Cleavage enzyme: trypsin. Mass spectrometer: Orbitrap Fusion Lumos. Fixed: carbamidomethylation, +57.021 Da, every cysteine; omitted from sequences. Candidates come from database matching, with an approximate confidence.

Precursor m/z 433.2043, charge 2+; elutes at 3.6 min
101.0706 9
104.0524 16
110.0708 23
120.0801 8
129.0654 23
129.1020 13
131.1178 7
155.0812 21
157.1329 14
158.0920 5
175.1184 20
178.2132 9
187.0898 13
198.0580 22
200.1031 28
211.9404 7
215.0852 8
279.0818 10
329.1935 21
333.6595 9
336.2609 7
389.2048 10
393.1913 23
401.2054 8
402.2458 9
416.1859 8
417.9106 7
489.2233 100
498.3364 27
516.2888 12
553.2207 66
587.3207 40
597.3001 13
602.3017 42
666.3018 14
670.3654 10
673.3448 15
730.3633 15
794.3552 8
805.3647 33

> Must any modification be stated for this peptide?
Yes: oxidation on M7.

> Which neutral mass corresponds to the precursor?
Using (m/z − 1.00728) × 2, the mass is 864.394 Da.

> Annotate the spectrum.
y4-CH4SO 489.2233 | y4 553.2207 | y5-CH4SO 602.3017 | b3 200.1031 | b2 129.0654 | y3 393.1913 | y3-CH4SO 329.1935 | y1 175.1184 | immonium M 104.0524 | y6-CH4SO 673.3448 | y7-CH4SO 730.3633 | y5 666.3018 | y5²⁺ 333.6595 | a2 101.0706 | precursor-CH4SO²⁺ 401.2054 | y7 794.3552 | y1-NH3 158.0920

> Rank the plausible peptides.
AGALCAM[+15.9949]R, 0.99

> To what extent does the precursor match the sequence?
The m/z should be 433.2046 in theory, so the error is -0.6 ppm.

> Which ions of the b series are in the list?
b2 and b3.

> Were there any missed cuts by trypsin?
Missed sites: 0.